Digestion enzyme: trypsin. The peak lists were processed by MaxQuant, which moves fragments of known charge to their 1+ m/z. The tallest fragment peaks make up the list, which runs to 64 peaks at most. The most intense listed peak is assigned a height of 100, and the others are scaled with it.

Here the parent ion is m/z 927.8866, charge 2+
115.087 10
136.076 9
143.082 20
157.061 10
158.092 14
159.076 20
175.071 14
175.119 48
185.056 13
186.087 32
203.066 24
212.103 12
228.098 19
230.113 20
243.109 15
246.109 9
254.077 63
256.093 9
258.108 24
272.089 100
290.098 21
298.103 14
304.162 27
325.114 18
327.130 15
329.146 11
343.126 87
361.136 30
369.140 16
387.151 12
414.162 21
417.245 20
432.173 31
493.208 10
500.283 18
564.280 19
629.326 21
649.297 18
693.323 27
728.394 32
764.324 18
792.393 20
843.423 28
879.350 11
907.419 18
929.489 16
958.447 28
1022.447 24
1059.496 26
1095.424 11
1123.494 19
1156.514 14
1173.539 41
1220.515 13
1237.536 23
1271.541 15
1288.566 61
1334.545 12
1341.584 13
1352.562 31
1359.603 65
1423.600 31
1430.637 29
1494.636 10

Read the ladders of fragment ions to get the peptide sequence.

The neutral mass calculated from the precursor m/z 927.8866 and charge 2+ is 1853.759 Da.

In the y series, reading runs from the C-terminus and begins at water plus a proton (19.018):
y1 175.119: +156.101 = R
y2 304.162: +129.043 = E
y3 417.245: +113.083 = L/I
y4 564.280: +147.035 = M(+15.99)
y5 693.323: +129.043 = E
y6 792.393: +99.070 = V
y7 907.419: +115.026 = D
y8 1022.447: +115.028 = D
y9 1123.494: +101.047 = T
y10 1237.536: +114.042 = N
y11 1352.562: +115.026 = D
y12 1423.600: +71.038 = A
y13 1494.636: +71.036 = A
Last y ion to MH+: 360.13 = a stretch of undetermined residues

Beginning at a proton (1.007), read the b ions from the N-terminus:
b2 203.066: +202.059 = possibly A + M, or D + S
b3 290.098: +87.032 = S
b4 361.136: +71.038 = A
b5 432.173: +71.037 = A

What the steps support is [202.059]SAAADNTDDVEM[+15.9949]LER; they leave the rest open. Leu and Ile weigh the same, so both are written L.

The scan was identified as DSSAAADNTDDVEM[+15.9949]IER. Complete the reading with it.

DS accounts for the 202.059 gap (calc. 202.059).
The whole peptide comes to 1853.759 Da, against 1853.759 measured.

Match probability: 99%
Annotated peaks:
- 175.12: y1
- 304.16: y2
- 417.25: y3
- 564.28: y4
- 693.32: y5
- 792.39: y6
- 907.42: y7
- 1022.45: y8
- 1123.49: y9
- 1237.54: y10
- 1352.56: y11
- 1423.60: y12
- 1494.64: y13
- 203.07: b2
- 290.10: b3
- 361.14: b4
- 432.17: b5
- 158.09: y1-NH3
- 500.28: y4-CH4SO
- 629.33: y5-CH4SO
- 728.39: y6-CH4SO
- 843.42: y7-CH4SO
- 958.45: y8-CH4SO
- 1059.50: y9-CH4SO
- 1173.54: y10-CH4SO
- 1220.52: y10-NH3
- 1288.57: y11-CH4SO
- 1334.55: y11-H2O
- 1359.60: y12-CH4SO
- 1430.64: y13-CH4SO
- 185.06: b2-H2O
- 272.09: b3-H2O
- 343.13: b4-H2O
- 414.16: b5-H2O
- 175.07: a2
- 115.09: internal AA-CO
- 143.08: internal AA
- 159.08: internal SA
- 212.10: internal SAA-H2O
- 228.10: internal SSA-H2O
- 230.11: internal SAA
- 246.11: internal SSA
- 258.11: internal AAD
- 329.15: internal AAAD